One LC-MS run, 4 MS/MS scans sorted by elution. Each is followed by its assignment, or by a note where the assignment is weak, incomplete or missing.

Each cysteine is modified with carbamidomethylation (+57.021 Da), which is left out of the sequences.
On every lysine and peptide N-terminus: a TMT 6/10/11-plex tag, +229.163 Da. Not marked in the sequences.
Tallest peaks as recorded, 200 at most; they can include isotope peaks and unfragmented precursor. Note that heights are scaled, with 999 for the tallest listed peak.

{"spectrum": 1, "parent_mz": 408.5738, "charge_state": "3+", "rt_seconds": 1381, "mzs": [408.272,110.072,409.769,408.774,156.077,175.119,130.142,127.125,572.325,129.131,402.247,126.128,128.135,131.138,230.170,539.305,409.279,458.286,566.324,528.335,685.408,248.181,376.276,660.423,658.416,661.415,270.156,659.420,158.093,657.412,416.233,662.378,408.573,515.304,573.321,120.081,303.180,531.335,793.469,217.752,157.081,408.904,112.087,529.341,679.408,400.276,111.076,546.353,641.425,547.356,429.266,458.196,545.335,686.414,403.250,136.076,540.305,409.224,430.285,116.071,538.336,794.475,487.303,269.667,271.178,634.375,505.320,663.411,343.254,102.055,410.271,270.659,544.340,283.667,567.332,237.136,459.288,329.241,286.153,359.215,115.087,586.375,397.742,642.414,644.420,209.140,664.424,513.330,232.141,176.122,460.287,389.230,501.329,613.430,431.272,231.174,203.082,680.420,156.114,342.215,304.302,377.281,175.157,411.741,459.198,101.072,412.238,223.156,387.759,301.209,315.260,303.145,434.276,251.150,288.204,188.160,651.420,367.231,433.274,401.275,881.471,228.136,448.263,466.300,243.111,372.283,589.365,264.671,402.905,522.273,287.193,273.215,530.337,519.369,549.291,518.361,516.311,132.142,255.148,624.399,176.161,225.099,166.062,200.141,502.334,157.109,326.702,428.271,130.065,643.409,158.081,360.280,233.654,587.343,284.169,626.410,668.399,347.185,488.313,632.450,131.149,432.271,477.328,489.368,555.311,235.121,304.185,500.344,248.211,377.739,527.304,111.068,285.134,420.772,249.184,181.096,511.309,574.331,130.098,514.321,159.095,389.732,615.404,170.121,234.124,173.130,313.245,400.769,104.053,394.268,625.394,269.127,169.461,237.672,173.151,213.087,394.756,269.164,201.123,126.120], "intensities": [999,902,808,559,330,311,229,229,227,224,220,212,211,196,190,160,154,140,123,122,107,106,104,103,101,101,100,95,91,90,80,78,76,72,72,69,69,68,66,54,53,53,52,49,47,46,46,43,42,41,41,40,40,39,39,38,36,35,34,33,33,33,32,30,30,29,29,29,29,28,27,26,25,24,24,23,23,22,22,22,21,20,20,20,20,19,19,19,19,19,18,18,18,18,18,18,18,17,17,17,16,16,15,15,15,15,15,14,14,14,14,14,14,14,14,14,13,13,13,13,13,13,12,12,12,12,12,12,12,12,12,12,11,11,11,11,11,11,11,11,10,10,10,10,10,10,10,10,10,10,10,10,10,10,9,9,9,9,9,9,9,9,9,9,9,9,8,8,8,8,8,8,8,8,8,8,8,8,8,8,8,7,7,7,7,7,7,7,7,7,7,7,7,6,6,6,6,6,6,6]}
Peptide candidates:
#1 LN(deam)NLHVQR, probable
#2 LNN(deam)LHVQR, unlikely
Positional isomers that this scan does not fully resolve.
Fragment ions, taking the likeliest candidate:
| m/z | ion |
|---|---|
| 101.072 | imm. Q |
| 110.072 | imm. H |
| 111.076 | imm. H isotope |
| 112.087 | imm. R-NH3 |
| 126.120 | reporter ion |
| 126.128 | reporter ion |
| 127.125 | reporter ion |
| 128.135 | reporter ion |
| 129.131 | reporter ion |
| 130.142 | reporter ion |
| 131.138 | reporter ion |
| 131.149 | reporter ion |
| 132.142 | reporter ion isotope |
| 157.109 | y1-H2O |
| 158.093 | y1-NH3 |
| 159.095 | y1-NH3 isotope |
| 175.119 | y1 |
| 176.122 | y1 isotope |
| 200.141 | int. NL-CO |
| 209.140 | int. HV-CO |
| 223.156 | int. LH-CO |
| 228.136 | int. NL |
| 230.170 | whole tag |
| 231.174 | whole tag isotope |
| 237.136 | int. HV |
| 251.150 | int. LH |
| 270.156 | y4(2+) |
| 270.659 | y4(2+) isotope |
| 286.153 | y2-NH3 |
| 303.180 | y2 |
| 304.185 | y2 isotope |
| 315.260 | a1 |
| 326.702 | y5(2+) |
| 343.254 | b1 |
| 402.247 | y3 |
| 402.905 | prec-NH3(3+) |
| 403.250 | y3 isotope |
| 408.573 | prec(3+) |
| 408.904 | prec(3+) isotope |
| 411.741 | b5(2+) |
| 430.285 | a2 |
| 458.286 | b2 |
| 459.288 | b2 isotope |
| 522.273 | y4-NH3 |
| 539.305 | y4 |
| 540.305 | y4 isotope |
| 544.340 | a3 |
| 572.325 | b3 |
| 657.412 | a4 |
| 685.408 | b4 |
| 686.414 | b4 isotope |
| 881.471 | y7 |

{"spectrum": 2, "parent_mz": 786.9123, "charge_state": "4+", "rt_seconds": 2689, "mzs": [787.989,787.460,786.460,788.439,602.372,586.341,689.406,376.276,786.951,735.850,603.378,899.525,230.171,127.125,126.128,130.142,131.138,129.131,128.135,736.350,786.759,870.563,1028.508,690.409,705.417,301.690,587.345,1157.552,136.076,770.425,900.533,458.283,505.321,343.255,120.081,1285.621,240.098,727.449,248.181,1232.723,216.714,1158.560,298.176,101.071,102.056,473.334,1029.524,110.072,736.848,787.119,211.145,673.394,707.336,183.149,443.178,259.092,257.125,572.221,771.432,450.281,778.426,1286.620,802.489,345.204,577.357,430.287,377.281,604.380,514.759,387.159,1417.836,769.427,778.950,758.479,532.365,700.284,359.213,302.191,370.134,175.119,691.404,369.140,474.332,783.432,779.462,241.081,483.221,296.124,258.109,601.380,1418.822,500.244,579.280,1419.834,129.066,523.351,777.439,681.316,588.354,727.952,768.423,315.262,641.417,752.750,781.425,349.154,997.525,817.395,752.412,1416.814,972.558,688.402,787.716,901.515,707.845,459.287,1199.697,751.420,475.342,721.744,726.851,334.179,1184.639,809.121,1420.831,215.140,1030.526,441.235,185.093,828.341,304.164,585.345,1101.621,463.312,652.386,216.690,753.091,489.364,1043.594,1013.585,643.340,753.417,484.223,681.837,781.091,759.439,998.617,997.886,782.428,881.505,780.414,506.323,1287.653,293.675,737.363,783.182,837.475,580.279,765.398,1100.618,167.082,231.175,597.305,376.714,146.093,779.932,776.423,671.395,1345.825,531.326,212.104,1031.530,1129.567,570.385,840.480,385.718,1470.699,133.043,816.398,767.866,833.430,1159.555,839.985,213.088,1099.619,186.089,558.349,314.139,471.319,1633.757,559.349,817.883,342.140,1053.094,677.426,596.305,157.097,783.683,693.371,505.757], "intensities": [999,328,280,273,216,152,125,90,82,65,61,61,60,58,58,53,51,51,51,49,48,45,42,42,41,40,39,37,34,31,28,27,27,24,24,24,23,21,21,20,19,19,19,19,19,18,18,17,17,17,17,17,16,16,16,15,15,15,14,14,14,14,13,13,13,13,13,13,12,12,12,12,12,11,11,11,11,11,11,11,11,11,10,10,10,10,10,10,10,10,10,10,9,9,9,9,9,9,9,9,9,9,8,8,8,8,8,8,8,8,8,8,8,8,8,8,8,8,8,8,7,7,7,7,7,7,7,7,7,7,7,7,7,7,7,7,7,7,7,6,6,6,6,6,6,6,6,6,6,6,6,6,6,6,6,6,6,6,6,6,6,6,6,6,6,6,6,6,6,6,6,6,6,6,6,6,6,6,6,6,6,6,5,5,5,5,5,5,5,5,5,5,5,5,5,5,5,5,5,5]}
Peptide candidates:
#1 EVQPSEEEQQGYILTGNNPLSPEK, confident
Fragment ions:
| m/z | ion |
|---|---|
| 101.071 | imm. Q |
| 102.056 | imm. E |
| 126.128 | reporter ion |
| 127.125 | reporter ion |
| 128.135 | reporter ion |
| 129.131 | reporter ion |
| 130.142 | reporter ion |
| 131.138 | reporter ion |
| 136.076 | imm. Y |
| 157.097 | int. PS-CO |
| 167.082 | int. PS-H2O |
| 183.149 | int. PL-CO |
| 185.093 | int. PS |
| 186.089 | int. QG |
| 211.145 | int. PL |
| 212.104 | int. NP |
| 215.140 | int. LT |
| 230.171 | whole tag |
| 231.175 | whole tag isotope |
| 240.098 | int. EQ-H2O |
| 241.081 | int. EE-H2O |
| 257.125 | int. QQ |
| 258.109 | int. EQ |
| 259.092 | int. EE |
| 298.176 | int. PLS |
| 301.690 | y3(2+) |
| 302.191 | y3(2+) isotope |
| 334.179 | int. GYI |
| 345.204 | y4(2+) |
| 349.154 | int. QGY |
| 359.213 | b1 |
| 376.276 | y1 |
| 377.281 | y1 isotope |
| 430.287 | a2 |
| 443.178 | int. PSEE |
| 450.281 | y6(2+) |
| 458.283 | b2 |
| 459.287 | b2 isotope |
| 505.321 | y2 |
| 506.323 | y2 isotope |
| 558.349 | a3 |
| 572.221 | int. PSEEE |
| 585.345 | y3-NH3 |
| 586.341 | b3 |
| 587.345 | b3 isotope |
| 602.372 | y3 |
| 603.378 | y3 isotope |
| 604.380 | y3 2nd isotope |
| 671.395 | y4-H2O |
| 689.406 | y4 |
| 690.409 | y4 isotope |
| 700.284 | int. PSEEEQ |
| 752.412 | b5-H2O |
| 753.417 | b5-H2O isotope |
| 770.425 | b5 |
| 771.432 | b5 isotope |
| 802.489 | y5 |
| 1013.585 | y7 |
| 1028.508 | b7 |
| 1129.567 | a8 |
| 1157.552 | b8 |
| 1158.560 | b8 isotope |
| 1159.555 | b8 2nd isotope |
| 1184.639 | y9 |
| 1285.621 | b9 |
| 1286.620 | b9 isotope |
| 1470.699 | b11 |
| 1633.757 | b12 |

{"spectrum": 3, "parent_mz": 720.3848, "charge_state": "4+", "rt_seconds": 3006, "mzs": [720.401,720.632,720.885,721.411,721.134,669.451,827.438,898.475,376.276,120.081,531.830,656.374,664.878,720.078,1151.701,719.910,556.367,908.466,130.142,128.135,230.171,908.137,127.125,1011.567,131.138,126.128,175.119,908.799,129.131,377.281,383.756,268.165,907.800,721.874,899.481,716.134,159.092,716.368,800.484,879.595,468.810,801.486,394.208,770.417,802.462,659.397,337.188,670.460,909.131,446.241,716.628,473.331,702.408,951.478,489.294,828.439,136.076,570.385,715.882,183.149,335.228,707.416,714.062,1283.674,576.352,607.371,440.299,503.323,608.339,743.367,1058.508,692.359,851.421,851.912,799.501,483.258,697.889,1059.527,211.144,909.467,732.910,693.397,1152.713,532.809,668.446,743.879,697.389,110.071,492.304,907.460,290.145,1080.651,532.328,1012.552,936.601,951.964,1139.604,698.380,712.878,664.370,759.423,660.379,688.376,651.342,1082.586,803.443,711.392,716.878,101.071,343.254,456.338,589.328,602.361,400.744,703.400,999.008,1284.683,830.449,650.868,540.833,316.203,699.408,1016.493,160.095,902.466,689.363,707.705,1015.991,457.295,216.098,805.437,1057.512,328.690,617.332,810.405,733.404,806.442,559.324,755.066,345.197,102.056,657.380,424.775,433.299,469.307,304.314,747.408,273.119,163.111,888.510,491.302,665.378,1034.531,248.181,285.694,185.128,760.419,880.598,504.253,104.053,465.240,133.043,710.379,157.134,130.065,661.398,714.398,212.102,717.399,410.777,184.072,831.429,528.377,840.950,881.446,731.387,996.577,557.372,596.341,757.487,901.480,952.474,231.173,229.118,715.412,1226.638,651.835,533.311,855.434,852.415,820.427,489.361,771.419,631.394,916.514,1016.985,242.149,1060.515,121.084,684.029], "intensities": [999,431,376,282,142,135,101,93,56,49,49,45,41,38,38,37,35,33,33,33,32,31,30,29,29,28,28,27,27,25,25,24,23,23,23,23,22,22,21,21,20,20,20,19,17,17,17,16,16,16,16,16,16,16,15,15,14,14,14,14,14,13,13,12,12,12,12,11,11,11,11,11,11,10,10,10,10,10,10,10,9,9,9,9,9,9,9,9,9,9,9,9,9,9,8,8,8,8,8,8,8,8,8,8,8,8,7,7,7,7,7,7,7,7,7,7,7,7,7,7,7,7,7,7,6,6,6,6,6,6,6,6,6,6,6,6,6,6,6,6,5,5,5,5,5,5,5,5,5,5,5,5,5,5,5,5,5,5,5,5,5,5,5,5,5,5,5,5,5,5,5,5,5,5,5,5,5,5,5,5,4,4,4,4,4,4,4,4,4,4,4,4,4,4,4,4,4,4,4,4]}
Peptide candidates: not identified

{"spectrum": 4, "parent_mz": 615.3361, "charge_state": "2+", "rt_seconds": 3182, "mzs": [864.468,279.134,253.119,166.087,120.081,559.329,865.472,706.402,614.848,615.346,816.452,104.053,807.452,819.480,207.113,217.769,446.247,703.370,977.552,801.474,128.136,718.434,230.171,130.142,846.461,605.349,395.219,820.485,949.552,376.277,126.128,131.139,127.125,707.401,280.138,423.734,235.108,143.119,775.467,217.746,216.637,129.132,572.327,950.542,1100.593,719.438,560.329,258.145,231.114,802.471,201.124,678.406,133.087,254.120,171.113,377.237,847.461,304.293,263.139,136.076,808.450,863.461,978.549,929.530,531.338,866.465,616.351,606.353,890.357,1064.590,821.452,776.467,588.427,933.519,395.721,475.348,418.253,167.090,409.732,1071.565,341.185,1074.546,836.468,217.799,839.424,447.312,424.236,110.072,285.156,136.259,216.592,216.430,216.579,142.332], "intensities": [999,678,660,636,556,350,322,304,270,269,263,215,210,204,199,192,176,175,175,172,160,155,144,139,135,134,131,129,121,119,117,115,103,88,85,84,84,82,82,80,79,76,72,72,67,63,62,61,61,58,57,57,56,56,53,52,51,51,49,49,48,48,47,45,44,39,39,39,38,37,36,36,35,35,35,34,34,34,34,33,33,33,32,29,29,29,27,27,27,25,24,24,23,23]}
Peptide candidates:
#1 SELFTGISF, confident
Fragment ions:
| m/z | ion |
|---|---|
| 120.081 | imm. F |
| 126.128 | reporter ion |
| 127.125 | reporter ion |
| 128.136 | reporter ion |
| 129.132 | reporter ion |
| 130.142 | reporter ion |
| 131.139 | reporter ion |
| 143.119 | int. GI-CO |
| 166.087 | y1 |
| 167.090 | y1 isotope |
| 171.113 | int. GI |
| 201.124 | int. IS |
| 230.171 | whole tag |
| 235.108 | y2-H2O |
| 253.119 | y2 |
| 254.120 | y2 isotope |
| 258.145 | int. GIS |
| 418.253 | a2 |
| 446.247 | b2 |
| 531.338 | a3 |
| 559.329 | b3 |
| 560.329 | b3 isotope |
| 678.406 | a4 |
| 706.402 | b4 |
| 707.401 | b4 isotope |
| 807.452 | b5 |
| 808.450 | b5 isotope |
| 836.468 | a6 |
| 846.461 | b6-H2O |
| 847.461 | b6-H2O isotope |
| 864.468 | b6 |
| 865.472 | b6 isotope |
| 949.552 | a7 |
| 977.552 | b7 |
| 978.549 | b7 isotope |
| 1064.590 | b8 |

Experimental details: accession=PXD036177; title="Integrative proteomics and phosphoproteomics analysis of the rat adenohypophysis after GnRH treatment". Species of origin: Rattus norvegicus. Sample conditions: material: adenohypophysis; multiplexed conditions: negative control and GnRH (gonadorelin) treated. The protease here was trypsin. Acquired on Q Exactive HF with HCD.